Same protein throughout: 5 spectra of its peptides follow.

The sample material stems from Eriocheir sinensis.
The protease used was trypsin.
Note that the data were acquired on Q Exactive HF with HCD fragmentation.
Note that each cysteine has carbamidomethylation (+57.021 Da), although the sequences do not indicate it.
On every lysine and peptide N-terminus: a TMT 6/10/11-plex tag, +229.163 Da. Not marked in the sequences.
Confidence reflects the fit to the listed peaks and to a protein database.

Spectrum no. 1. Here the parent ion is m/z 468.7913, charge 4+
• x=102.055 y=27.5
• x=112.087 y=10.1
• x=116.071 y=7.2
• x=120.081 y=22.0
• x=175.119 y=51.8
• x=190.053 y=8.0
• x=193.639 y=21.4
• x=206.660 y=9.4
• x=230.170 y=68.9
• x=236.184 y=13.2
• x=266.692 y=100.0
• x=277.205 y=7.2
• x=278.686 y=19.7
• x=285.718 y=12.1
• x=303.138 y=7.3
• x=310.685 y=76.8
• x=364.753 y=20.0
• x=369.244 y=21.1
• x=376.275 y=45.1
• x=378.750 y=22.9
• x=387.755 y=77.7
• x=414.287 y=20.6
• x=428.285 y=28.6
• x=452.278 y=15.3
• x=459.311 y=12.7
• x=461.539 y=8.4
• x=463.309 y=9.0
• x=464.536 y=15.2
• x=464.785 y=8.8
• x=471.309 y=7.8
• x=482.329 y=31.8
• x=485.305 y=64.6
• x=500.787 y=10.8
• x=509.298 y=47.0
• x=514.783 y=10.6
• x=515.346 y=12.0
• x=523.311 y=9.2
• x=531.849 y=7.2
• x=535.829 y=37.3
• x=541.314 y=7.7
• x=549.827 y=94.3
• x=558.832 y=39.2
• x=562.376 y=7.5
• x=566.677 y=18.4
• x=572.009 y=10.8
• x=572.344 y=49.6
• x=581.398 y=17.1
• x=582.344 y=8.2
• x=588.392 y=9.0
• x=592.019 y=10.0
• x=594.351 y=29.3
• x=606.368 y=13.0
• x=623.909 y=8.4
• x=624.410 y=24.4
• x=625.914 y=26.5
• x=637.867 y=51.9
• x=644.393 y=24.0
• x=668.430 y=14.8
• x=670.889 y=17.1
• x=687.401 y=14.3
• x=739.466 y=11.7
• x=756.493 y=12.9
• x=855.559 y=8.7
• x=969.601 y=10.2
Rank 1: RLVSAVNEIEKR
Match confidence: 99%
Fragment annotation: 102.055 -> imm. E, 112.087 -> imm. R-NH3, 175.119 -> y1, 193.639 -> b1++, 230.170 -> cleaved tag, 266.692 -> y2++, 378.750 -> b5++, 387.755 -> y4++, 428.285 -> b6++, 452.278 -> y5++, 464.536 -> parent-NH3++++, 464.785 -> parent-NH3++++ isotope, 482.329 -> b2-NH3, 485.305 -> b7++, 500.787 -> y6-NH3++, 509.298 -> y6++, 515.346 -> y2-NH3, 541.314 -> b8-NH3++, 549.827 -> b8++, 558.832 -> y7++, 566.677 -> b11+++, 581.398 -> b3-NH3, 594.351 -> y8++, 606.368 -> b9++, 637.867 -> y9++, 644.393 -> y3-NH3, 668.430 -> b4-NH3, 670.889 -> b10++, 687.401 -> y10++, 739.466 -> b5-NH3, 756.493 -> b5, 855.559 -> b6, 969.601 -> b7

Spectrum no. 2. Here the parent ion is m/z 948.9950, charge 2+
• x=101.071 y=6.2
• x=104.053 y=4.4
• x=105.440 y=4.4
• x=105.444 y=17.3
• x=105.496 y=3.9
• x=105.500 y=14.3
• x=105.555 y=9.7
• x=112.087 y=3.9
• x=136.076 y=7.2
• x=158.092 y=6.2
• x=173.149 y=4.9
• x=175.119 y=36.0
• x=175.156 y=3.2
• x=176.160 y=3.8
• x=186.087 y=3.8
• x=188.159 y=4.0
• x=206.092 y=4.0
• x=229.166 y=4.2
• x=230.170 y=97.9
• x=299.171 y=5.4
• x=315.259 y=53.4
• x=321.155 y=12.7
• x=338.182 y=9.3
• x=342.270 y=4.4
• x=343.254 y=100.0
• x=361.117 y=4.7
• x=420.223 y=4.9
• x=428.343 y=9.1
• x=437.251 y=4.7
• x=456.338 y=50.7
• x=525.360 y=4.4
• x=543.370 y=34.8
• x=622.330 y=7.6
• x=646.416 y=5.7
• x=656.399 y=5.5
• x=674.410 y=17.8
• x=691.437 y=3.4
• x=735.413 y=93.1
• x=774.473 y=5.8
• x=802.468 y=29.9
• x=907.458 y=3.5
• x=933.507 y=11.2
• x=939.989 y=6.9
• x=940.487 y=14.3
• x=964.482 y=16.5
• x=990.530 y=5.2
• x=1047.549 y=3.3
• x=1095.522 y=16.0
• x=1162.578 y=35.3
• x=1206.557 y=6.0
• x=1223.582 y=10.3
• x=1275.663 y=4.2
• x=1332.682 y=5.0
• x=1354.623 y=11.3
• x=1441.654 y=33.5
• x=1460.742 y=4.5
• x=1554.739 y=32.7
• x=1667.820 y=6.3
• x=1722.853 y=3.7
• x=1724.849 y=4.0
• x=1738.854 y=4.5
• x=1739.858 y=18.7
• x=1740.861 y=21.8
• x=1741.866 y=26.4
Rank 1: IISMQMGGDLGQVYR
Match confidence: 99%
Fragment annotation: 101.071 -> imm. Q, 104.053 -> imm. M, 112.087 -> imm. R-NH3, 136.076 -> imm. Y, 158.092 -> y1-NH3, 175.119 -> y1, 186.087 -> int(GQ), 230.170 -> cleaved tag, 299.171 -> int(LGQ), 315.259 -> a1, 321.155 -> y2-NH3, 338.182 -> y2, 343.254 -> b1, 361.117 -> int(MGGD), 420.223 -> y3-NH3, 428.343 -> a2, 437.251 -> y3, 456.338 -> b2, 525.360 -> b3-H2O, 543.370 -> b3, 622.330 -> y5, 646.416 -> a4, 656.399 -> b4-H2O, 674.410 -> b4, 735.413 -> y6, 774.473 -> a5, 802.468 -> b5, 907.458 -> y8, 933.507 -> b6, 939.989 -> parent-H2O++, 940.487 -> parent-NH3++, 964.482 -> y9, 990.530 -> b7, 1047.549 -> b8, 1095.522 -> y10, 1162.578 -> b9, 1206.557 -> y11-NH3, 1223.582 -> y11, 1275.663 -> b10, 1332.682 -> b11, 1354.623 -> y12, 1441.654 -> y13, 1460.742 -> b12, 1554.739 -> y14

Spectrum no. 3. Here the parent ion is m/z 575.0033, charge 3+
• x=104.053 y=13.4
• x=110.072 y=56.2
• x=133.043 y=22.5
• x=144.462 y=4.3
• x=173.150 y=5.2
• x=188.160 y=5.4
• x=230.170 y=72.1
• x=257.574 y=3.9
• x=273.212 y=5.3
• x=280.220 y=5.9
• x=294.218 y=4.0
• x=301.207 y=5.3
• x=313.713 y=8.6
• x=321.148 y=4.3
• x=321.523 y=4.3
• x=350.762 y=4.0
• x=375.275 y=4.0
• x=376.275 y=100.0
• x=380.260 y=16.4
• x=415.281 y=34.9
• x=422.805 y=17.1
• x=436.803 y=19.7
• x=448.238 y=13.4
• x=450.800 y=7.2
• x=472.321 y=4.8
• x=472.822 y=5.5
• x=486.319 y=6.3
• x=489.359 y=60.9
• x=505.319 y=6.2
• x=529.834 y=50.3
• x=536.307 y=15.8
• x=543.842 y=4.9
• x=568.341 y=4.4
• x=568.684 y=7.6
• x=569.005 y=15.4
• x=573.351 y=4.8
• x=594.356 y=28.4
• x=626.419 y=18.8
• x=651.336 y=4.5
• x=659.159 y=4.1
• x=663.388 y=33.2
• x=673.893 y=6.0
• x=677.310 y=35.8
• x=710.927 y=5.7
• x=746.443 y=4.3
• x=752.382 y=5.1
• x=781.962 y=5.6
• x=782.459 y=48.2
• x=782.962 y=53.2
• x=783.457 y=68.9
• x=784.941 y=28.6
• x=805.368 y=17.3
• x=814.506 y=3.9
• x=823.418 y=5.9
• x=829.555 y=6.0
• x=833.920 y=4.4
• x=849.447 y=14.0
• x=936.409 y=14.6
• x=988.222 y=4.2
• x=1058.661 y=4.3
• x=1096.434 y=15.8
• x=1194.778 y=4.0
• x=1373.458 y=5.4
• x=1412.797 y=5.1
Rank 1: KLEAATDCK
Match confidence: 99%
Fragment annotation: 133.043 -> imm. C(cam), 230.170 -> cleaved tag, 294.218 -> b1++, 350.762 -> b2++, 376.275 -> y1, 415.281 -> b3++, 450.800 -> b4++, 486.319 -> b5++, 536.307 -> y2, 569.005 -> parent-H2O+++, 594.356 -> b7++, 651.336 -> y3, 752.382 -> y4, 823.418 -> y5, 829.555 -> b3

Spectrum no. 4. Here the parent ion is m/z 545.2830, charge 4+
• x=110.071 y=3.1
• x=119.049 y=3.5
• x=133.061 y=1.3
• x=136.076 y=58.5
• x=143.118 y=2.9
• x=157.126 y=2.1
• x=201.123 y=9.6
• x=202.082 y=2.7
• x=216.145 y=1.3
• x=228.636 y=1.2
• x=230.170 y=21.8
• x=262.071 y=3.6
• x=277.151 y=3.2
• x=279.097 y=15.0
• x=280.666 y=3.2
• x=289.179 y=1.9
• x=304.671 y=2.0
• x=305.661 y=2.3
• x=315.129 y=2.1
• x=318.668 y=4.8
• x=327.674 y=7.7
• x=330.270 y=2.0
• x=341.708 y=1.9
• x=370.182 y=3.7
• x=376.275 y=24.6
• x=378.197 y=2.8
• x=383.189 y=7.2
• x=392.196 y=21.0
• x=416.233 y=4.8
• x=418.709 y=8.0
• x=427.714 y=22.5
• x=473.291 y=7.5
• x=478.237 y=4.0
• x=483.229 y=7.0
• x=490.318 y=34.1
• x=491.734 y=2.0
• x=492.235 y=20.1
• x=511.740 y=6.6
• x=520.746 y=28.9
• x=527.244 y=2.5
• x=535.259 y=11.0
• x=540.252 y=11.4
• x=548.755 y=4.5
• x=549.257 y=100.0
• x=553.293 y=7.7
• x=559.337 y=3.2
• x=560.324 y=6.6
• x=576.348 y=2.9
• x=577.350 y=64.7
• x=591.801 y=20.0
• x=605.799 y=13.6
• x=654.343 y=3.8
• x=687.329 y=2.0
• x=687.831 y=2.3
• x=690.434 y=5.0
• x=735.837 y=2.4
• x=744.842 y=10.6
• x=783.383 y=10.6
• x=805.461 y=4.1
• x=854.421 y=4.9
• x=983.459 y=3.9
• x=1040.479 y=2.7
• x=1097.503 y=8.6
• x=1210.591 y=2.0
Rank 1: GEHTEAEGGIYDISNK
Match confidence: 99%
Fragment annotation: 110.071 -> imm. H, 136.076 -> imm. Y, 201.123 -> int(IS), 202.082 -> int(SN), 230.170 -> cleaved tag, 277.151 -> b3++, 279.097 -> int(YD), 280.666 -> y3-NH3++, 289.179 -> y3++, 315.129 -> int(AEGG), 318.668 -> b4-H2O++, 327.674 -> b4++, 376.275 -> y1, 383.189 -> b5-H2O++, 392.196 -> b5++, 416.233 -> b2, 418.709 -> b6-H2O++, 427.714 -> b6++, 473.291 -> y2-NH3, 483.229 -> b7-H2O++, 490.318 -> y2, 492.235 -> b7++, 511.740 -> b8-H2O++, 520.746 -> b8++, 540.252 -> b9-H2O++, 549.257 -> b9++, 553.293 -> b3, 559.337 -> y3-H2O, 560.324 -> y3-NH3, 577.350 -> y3, 605.799 -> b10++, 654.343 -> b4, 687.329 -> b11++, 687.831 -> b11++ isotope, 690.434 -> y4, 735.837 -> b12-H2O++, 744.842 -> b12++, 783.383 -> b5, 805.461 -> y5, 854.421 -> b6, 983.459 -> b7, 1040.479 -> b8, 1097.503 -> b9, 1210.591 -> b10

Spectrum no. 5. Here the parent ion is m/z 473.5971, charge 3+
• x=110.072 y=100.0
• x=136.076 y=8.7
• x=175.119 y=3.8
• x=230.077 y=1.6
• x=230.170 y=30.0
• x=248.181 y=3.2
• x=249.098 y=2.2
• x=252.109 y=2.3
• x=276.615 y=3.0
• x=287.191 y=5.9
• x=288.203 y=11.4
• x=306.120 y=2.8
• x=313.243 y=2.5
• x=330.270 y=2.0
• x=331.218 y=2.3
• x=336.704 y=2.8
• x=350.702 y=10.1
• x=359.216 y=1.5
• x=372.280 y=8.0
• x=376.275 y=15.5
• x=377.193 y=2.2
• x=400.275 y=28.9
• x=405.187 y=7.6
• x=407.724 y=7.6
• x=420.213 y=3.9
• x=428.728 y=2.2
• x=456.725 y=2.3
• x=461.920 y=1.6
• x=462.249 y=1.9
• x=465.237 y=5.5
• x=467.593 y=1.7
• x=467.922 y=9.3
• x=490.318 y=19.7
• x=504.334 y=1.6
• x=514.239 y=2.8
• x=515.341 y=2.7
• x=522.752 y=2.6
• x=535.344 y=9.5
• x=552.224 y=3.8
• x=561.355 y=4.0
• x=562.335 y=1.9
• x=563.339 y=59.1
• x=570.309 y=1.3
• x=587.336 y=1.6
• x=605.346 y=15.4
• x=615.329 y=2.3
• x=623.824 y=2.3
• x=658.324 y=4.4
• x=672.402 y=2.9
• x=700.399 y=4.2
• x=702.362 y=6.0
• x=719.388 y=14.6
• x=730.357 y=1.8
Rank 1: GIYHNDNK
Match confidence: 99%
Fragment annotation: 110.072 -> imm. H, 136.076 -> imm. Y, 230.077 -> int(ND), 230.170 -> cleaved tag, 252.109 -> int(HN), 287.191 -> b1, 350.702 -> b4++, 372.280 -> a2, 376.275 -> y1, 400.275 -> b2, 407.724 -> b5++, 420.213 -> y5-NH3++, 428.728 -> y5++, 456.725 -> b6-NH3++, 465.237 -> b6++, 467.593 -> parent-H2O+++, 467.922 -> parent-NH3+++, 490.318 -> y2, 535.344 -> a3, 563.339 -> b3, 587.336 -> y3-H2O, 605.346 -> y3, 672.402 -> a4, 700.399 -> b4, 702.362 -> y4-NH3, 719.388 -> y4

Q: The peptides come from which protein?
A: Arginine kinase (Q9NH48).

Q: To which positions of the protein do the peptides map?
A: KLEAATDCK (16-24), GIYHNDNK (209-216), IISMQMGGDLGQVYR (230-244), RLVSAVNEIEKR (245-256), GEHTEAEGGIYDISNK (313-328).

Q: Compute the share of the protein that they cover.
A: 60 of the 357 residues, or 17%.